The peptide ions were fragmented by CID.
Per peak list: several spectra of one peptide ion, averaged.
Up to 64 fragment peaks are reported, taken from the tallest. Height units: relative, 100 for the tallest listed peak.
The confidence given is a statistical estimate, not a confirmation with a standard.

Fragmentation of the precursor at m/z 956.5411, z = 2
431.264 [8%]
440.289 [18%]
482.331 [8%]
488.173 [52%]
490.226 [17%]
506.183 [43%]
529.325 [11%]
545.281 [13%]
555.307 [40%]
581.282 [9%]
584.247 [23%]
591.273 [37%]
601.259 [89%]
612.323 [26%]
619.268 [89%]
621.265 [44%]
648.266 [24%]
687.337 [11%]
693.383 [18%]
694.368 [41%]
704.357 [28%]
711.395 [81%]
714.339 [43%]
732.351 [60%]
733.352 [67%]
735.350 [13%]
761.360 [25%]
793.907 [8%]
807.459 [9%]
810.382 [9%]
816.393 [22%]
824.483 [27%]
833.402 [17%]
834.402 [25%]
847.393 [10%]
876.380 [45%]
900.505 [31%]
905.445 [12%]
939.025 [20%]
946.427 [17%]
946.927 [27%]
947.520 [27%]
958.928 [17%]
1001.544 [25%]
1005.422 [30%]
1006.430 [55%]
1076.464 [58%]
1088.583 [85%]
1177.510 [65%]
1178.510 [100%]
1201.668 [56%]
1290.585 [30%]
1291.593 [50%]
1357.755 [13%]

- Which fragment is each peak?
  529.325 y5
900.505 y9
1001.544 y10
1088.583 y11
1201.668 y12
1357.755 y14
793.907 y16^2
440.289 b4
555.307 b5
612.323 b6
711.395 b7
824.483 b8
693.383 b7-H2O
694.368 b7-NH3
807.459 b8-NH3
947.520 parent-H2O^2

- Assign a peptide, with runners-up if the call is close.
  1. ILVNDGVISTSANVVSPVK | 99%

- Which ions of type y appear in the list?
  y5, y9, y10, y11, y12, y14 and y16.